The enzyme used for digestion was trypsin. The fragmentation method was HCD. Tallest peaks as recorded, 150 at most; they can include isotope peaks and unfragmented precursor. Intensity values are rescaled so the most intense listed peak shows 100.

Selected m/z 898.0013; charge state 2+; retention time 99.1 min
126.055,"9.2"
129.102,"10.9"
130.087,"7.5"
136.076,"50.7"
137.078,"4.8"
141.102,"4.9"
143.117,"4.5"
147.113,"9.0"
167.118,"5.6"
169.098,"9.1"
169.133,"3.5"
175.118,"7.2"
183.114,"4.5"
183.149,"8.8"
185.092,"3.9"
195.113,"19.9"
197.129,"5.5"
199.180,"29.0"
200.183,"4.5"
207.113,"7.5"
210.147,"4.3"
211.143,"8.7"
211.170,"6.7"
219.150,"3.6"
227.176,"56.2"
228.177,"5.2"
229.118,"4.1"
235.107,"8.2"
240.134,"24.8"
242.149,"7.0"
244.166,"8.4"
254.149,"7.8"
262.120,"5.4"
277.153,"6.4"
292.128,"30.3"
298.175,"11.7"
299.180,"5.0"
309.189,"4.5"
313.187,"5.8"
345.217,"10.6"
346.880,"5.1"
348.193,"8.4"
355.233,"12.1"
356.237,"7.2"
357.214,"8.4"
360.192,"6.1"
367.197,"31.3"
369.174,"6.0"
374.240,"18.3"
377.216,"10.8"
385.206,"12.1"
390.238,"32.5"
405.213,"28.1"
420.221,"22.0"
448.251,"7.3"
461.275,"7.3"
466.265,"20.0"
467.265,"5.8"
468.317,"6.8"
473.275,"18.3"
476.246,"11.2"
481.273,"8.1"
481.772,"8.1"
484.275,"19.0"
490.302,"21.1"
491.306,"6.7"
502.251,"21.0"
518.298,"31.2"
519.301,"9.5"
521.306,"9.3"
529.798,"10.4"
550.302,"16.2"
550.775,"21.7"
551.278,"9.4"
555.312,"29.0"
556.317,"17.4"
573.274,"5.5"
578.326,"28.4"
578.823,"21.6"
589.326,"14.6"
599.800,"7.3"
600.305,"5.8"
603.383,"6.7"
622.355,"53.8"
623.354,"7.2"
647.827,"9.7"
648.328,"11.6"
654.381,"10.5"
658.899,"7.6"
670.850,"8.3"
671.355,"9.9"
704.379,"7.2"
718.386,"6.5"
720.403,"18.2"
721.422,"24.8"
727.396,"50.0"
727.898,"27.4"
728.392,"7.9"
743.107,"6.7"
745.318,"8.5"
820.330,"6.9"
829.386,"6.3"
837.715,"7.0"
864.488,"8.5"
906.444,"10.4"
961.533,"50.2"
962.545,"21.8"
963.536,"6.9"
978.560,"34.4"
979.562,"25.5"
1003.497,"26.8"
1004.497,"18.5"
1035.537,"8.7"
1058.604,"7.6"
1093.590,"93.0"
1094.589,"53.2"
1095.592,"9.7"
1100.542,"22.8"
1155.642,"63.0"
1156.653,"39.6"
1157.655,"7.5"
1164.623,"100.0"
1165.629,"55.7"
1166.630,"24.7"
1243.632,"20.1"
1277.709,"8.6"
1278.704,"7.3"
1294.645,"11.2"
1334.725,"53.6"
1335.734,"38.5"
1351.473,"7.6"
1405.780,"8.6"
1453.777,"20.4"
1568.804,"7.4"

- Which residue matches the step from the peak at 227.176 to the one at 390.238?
  The residue matching the gap of 163.062 is tyrosine (Y), residue mass 163.063.

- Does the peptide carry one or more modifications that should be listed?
  Yes. Modification list: deamidation on N8.

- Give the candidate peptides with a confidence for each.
  ILYAGLAN[Deamidated]GTVVTFNIK
Reliability: high
Other contenders: none

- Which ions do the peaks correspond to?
  147.113: y1, 374.240: y3, 521.306: y4, 622.355: y5, 721.422: y6, 978.560: y9, 1093.590: y10, 1164.623: y11, 1277.709: y12, 1334.725: y13, 1405.780: y14, 227.176: b2, 390.238: b3, 461.275: b4, 518.298: b5, 129.102: y1-H2O, 130.087: y1-NH3, 357.214: y3-NH3, 961.533: y9-NH3, 481.273: y9-NH3++, 1155.642: b12-H2O, 199.180: a2, 490.302: a5, 207.113: internal YA-CO, 235.107: internal YA, 242.149: internal AGL, 262.120: internal FN, 277.153: internal LY, 292.128: internal YAG, 313.187: internal AGLA, 348.193: internal LYA, 405.213: internal LYAG, 476.246: internal TFNI, 136.076: Y immonium, 137.078: Y immonium iso1, 200.183: a2 iso1, 228.177: b2 iso1, 481.772: y9-NH3++ iso1, 491.306: a5 iso1, 519.301: b5 iso1, 623.354: y5 iso1, 962.545: y9-NH3 iso1, 979.562: y9 iso1, 1094.589: y10 iso1, 1095.592: y10 iso2, 1156.653: b12-H2O iso1, 1157.655: b12-H2O iso2, 1165.629: y11 iso1, 1166.630: y11 iso2, 1278.704: y12 iso1, 1335.734: y13 iso1

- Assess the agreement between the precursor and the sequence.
  From the calculated m/z, 898.0036, an error of -2.6 ppm follows.